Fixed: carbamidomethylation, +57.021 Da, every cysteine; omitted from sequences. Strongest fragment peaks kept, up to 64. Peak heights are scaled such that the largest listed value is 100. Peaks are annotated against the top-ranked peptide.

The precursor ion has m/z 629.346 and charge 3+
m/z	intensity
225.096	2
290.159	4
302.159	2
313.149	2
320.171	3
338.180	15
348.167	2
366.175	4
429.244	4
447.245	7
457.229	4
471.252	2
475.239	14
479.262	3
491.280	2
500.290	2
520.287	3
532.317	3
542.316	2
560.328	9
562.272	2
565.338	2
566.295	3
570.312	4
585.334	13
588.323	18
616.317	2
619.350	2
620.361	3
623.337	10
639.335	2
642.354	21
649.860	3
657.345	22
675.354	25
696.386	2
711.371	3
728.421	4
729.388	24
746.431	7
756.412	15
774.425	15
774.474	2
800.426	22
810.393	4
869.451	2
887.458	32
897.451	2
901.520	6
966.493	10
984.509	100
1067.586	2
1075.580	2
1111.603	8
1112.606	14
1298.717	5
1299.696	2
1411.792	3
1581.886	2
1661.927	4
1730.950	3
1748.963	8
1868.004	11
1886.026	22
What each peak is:
585.334	y5
642.354	y6 +G
729.388	y7 +S
800.426	y8 +A
887.458	y9 +S
984.509	y10 +P
1112.606	y11 +K
1298.717	y13 +SV
649.860	y13^2
1411.792	y14 +I
1661.927	y16 +IH
1748.963	y17 +S
225.096	b2 +HS
338.180	b3 +I
475.239	b4 +H
588.323	b5 +I
675.354	b6 +S
774.425	b7 +V
500.290	b9^2 +KP
471.252	y4-NH3
711.371	y7-H2O
869.451	y9-H2O
966.493	y10-H2O
1730.950	y17-H2O
320.171	b3-H2O
457.229	b4-H2O
570.312	b5-H2O
657.345	b6-H2O
756.412	b7-H2O
491.280	b9-H2O^2
447.245	a4
560.328	a5
746.431	a7
623.337	parent-H2O^3
1886.026	parent
313.149	ASGP internal
Potential peptides:
  HSIHISVKPSASGPAIER: 0.99
Modifications: none; Monoisotopic mass: 1885.0170 Da; Explained intensity: 84%; Backbone bonds with an ion: 13 of 17; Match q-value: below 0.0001; From protein: Vitellogenin (LOC115192166, A0A674F724); Residues: 1015-1032; Observed mass: 1885.016 Da; Residues the ladder does not order: P14-R18

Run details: Digestion of the proteins employed trypsin. The mass spectrometer used for acquisition was timsTOF Pro.